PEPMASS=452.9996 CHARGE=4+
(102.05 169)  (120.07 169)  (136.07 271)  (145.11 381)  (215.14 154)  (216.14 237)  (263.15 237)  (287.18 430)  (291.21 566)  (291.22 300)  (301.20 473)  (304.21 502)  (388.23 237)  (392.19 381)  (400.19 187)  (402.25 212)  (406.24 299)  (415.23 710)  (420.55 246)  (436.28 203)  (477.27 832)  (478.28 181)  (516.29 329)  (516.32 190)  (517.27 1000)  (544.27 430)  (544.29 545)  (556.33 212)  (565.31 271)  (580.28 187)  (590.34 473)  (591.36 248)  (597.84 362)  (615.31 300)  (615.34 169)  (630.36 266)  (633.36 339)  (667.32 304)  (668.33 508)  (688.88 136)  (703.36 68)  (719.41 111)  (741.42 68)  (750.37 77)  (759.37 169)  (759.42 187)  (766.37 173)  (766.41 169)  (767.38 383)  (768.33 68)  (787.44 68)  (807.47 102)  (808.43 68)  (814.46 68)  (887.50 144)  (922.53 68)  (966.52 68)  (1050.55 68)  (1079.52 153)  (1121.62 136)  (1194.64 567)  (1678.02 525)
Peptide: [iTRAQ4plex]-AAQEAYK[iTRAQ4plex]ELENVR (high, 99%)
Modifications: an iTRAQ 4-plex tag on the N-terminus and an iTRAQ 4-plex tag on K7
Precursor mass error: +1.2 ppm
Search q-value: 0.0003
Neutral mass: 1807.969 Da
What each peak is: b_2 at 287.18; y_3 at 388.23; b_3 at 415.23; a_4 at 516.29; y_4 at 517.27; b_4 at 544.29; int(YK[iTRAQ4plex]E) at 565.31; y_8++ at 597.84; b_5 at 615.31; y_5 at 630.36; y_9++ at 633.36; y_10-H2O++ at 688.88; y_8 at 1194.64

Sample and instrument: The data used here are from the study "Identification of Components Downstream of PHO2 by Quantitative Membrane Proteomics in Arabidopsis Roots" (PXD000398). The sample was obtained from Arabidopsis thaliana. Sample conditions: material: root; fraction: SCX fraction 48. Protein cleavage by trypsin. The spectra were recorded on TripleTOF 5600.